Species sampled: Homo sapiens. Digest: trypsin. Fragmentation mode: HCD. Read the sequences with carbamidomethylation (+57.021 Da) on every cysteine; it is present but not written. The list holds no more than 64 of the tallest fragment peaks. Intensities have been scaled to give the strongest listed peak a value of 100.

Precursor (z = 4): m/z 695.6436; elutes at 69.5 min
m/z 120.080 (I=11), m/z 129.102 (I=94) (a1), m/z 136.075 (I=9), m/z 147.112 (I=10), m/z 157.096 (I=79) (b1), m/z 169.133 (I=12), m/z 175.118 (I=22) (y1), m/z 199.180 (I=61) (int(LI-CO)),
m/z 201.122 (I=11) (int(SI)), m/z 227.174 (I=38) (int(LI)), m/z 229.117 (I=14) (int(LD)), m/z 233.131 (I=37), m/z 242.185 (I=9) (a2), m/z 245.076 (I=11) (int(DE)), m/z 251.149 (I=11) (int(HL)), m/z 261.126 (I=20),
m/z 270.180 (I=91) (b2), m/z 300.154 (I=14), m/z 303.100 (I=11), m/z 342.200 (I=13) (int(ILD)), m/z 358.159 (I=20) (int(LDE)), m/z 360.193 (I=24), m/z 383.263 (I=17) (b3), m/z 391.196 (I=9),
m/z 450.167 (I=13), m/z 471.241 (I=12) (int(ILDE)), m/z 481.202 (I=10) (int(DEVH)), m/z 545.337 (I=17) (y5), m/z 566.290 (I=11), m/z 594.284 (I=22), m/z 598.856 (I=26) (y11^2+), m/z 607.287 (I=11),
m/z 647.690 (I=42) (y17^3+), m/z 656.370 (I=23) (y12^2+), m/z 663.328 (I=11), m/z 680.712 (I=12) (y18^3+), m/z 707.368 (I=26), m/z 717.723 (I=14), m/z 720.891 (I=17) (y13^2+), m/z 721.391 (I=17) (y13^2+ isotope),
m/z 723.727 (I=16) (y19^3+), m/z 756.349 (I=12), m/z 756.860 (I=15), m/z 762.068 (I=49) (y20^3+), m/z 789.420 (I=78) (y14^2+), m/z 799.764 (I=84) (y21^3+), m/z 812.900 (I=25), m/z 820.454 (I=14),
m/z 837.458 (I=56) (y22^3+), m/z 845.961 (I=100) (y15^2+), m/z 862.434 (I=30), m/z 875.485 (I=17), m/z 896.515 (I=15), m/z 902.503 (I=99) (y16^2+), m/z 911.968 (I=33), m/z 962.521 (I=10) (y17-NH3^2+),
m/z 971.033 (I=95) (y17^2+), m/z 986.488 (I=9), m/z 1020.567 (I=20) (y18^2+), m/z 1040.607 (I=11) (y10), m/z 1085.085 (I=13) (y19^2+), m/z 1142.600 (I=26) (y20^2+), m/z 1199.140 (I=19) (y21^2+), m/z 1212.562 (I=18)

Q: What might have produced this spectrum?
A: {"(carb)-LLILDEVHLLHEDRGPVLESIVAR": "near certain, 99%"}

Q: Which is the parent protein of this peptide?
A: Activating signal cointegrator 1 complex subunit 3 (ASCC3, Q8N3C0), residues 607 to 630.